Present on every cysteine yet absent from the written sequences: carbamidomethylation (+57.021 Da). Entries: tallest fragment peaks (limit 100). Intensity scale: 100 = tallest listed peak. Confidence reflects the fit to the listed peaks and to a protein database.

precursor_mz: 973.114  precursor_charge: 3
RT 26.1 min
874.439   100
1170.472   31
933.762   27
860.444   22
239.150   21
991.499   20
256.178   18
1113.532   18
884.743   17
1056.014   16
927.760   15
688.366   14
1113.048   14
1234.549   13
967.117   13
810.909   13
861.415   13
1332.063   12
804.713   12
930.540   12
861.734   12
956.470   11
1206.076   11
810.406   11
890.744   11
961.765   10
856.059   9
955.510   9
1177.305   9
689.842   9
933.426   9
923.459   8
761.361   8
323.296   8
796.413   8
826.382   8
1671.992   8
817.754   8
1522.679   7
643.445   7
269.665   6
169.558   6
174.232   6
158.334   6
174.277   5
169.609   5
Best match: VRPPQEEQEREQLQPHENGEGNSET (confidence 90%)
Backbone bonds with an ion: 9 of 24
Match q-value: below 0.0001
Protein: Integrin alpha-V (ITGAV, P06756)
Residues: 1024-1048
Taxon: Homo sapiens
Residues the ladder does not order: V1-R2, Q5-E11, Q12-L13, P15-H16, G19-E20, G21-T25
Interpreted peaks: 1170.472 [y11], 1234.549 [y21 2+], 256.178 [b2], 689.842 [b11 2+], 810.406 [b13 2+], 874.439 [b14 2+], 991.499 [b16 2+], 1056.014 [b17 2+], 1113.048 [b18 2+], 1206.076 [b20 2+], 239.150 [b2-NH3], 967.117 [prec-H2O 3+], 810.909 [b13 2+ iso1]

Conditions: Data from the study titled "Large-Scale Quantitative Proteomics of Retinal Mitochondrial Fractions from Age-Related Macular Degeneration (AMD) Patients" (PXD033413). Source species: Homo sapiens. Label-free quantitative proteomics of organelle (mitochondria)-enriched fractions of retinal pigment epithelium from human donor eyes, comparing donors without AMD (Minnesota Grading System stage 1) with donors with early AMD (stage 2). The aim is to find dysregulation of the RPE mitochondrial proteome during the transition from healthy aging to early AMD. The sample: material: retinal pigment epithelium, organelle-enriched fraction; clinical group: early AMD (Minnesota Grading System stage 2). The peptides result from digestion with trypsin. Data acquired on Orbitrap Fusion Lumos.